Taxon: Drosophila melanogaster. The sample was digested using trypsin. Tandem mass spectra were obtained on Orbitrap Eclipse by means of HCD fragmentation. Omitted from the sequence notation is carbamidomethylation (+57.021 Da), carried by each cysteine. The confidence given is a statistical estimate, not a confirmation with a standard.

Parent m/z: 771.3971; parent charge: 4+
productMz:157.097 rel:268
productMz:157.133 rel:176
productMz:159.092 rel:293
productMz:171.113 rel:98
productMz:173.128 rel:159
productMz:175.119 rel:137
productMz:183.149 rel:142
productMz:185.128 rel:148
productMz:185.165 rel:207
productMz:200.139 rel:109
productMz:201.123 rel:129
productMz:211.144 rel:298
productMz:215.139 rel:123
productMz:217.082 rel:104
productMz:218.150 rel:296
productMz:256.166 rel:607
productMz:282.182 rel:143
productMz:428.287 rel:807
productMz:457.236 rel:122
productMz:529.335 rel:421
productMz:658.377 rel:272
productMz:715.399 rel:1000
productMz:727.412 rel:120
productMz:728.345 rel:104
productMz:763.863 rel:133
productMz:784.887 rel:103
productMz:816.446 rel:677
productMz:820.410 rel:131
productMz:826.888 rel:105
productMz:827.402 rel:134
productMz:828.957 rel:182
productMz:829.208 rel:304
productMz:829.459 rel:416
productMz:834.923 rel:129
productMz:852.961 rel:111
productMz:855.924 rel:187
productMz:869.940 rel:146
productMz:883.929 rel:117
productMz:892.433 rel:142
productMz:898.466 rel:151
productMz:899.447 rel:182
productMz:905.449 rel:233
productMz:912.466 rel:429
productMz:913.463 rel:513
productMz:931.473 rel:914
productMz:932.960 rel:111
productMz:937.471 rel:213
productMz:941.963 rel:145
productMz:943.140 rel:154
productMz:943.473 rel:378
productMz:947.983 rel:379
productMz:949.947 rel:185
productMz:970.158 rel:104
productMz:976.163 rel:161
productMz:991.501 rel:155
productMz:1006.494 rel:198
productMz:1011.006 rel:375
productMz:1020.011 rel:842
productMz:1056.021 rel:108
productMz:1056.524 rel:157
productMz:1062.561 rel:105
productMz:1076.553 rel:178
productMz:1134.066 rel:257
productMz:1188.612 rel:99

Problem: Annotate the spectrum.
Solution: y2 at 218.150, y4 at 428.287, y5 at 529.335, y6 at 658.377, y7 at 715.399, y8 at 816.446, y9 at 931.473, y12 at 1188.612, y27^3 at 905.449, y28^3 at 943.140, y29^3 at 976.163, b2 at 157.097, b3 at 256.166, b17^2 at 855.924, b18^2 at 912.466, b19^2 at 947.983, b20^2 at 991.501, b21^2 at 1020.011, b22^2 at 1076.553, b23^2 at 1134.066, y2-H2O at 200.139, y2-NH3 at 201.123, y9-H2O at 913.463, y9-H2O^2 at 457.236, b21-H2O^2 at 1011.006, int(IA-CO) at 157.133, int(GL) at 171.113, int(PI-CO) at 183.149, int(IA) at 185.128, int(PI) at 211.144, int(DT) at 217.082, int(PIA) at 282.182, y28^3+i at 943.473

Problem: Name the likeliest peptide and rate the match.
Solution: GVVISCGDHTVMGRIAGLASGLDTGETPIAK (confidence 99%)

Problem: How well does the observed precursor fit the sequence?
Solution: Compared with the calculated m/z (771.3970), the error amounts to +0.2 ppm.

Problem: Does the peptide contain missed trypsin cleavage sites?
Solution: Yes, 1; the enzyme did not cut after R14.